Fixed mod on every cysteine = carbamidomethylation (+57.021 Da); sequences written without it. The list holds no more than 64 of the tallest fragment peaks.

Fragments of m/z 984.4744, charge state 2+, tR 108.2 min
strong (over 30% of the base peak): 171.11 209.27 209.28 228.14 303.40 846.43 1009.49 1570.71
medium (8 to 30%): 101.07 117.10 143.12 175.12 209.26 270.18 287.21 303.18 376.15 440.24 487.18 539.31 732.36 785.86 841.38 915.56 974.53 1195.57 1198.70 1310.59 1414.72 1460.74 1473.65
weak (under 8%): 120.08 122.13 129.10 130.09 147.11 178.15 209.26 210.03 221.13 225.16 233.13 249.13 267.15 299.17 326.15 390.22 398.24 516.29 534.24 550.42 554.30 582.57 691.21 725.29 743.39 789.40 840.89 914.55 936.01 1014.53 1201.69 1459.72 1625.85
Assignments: y1 (175.12), y2 (303.18), y3 (440.24), y4 (539.31), y6 (789.40), y7 (846.43), y8 (1009.49), y9 (1195.57), y10 (1310.59), y11 (1473.65), y12 (1570.71), y12^2 (785.86), b2 (171.11), b3 (270.18), b4 (398.24), y13-H2O^2 (840.89), y13-NH3^2 (841.38), a2 (143.12), int(PYD) (376.15), int(PYDWY) (725.29), immonium Q (101.07)
Likeliest peptide: AVVQPYDWYGSYVHQR
ID confidence: 99%
Mods: none
Elemental formula: C92H126N24O25
Precursor error: +0.8 ppm
Explained intensity: 44%
Cleavages seen: 13 of 15
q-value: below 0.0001
Observed mass: 1966.934 Da
Residues whose order the peaks leave open: A1-V2, S11-Y12

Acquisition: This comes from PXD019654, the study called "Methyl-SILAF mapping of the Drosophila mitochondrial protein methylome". Sample: Drosophila melanogaster. Proteolysis was carried out with trypsin. The data were collected using HCD fragmentation.